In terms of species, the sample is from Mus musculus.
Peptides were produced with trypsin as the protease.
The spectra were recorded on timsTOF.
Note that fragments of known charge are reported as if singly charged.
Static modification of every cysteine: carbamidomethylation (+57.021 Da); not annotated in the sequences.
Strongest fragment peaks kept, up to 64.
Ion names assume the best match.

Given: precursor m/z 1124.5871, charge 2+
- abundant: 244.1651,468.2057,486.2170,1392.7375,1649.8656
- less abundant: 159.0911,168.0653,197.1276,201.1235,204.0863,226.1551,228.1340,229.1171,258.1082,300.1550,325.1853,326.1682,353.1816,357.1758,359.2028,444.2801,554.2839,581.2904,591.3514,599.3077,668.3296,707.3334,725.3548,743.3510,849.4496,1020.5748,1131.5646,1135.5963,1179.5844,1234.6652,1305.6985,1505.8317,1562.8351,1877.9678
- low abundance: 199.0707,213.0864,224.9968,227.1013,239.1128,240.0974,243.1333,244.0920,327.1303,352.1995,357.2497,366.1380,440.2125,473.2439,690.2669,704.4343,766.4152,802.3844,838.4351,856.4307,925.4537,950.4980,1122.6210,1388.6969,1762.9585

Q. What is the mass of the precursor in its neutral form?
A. 2247.160 Da, obtained as 2 × (m/z − 1.00728).

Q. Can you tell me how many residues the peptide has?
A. It has 22 residues.

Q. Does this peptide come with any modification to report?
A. Negative.

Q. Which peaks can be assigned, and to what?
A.
m/z 201.1235: int LS
m/z 226.1551: y2-H2O
m/z 229.1171: int LD
m/z 240.0974: b3-H2O
m/z 244.1651: y2
m/z 258.1082: b3
m/z 300.1550: int ALD
m/z 353.1816: b4-H2O
m/z 357.1758: int GALD
m/z 357.2497: y3
m/z 444.2801: y4
m/z 468.2057: b5-H2O
m/z 486.2170: b5
m/z 581.2904: b6-H2O
m/z 591.3514: y5
m/z 599.3077: b6
m/z 668.3296: b7-H2O
m/z 704.4343: y6
m/z 725.3548: b8-H2O
m/z 743.3510: b8
m/z 838.4351: b9-H2O
m/z 856.4307: b9
m/z 925.4537: b10-H2O
m/z 1020.5748: y9
m/z 1135.5963: y10
m/z 1234.6652: y11
m/z 1305.6985: y12
m/z 1392.7375: y13
m/z 1505.8317: y14
m/z 1562.8351: y15
m/z 1649.8656: y16
m/z 1762.9585: y17
m/z 1877.9678: y18

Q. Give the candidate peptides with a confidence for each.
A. {"EGALDLSGLSAVDTSQLFSIPK": "secure, 99%"}

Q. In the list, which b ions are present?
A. b3, b5, b6, b8 and b9.

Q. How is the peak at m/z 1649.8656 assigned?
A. The ion observed at m/z 1649.8656 is y16. It represents the last 16 residues (SGLSAVDTSQLFSIPK), charge 1+.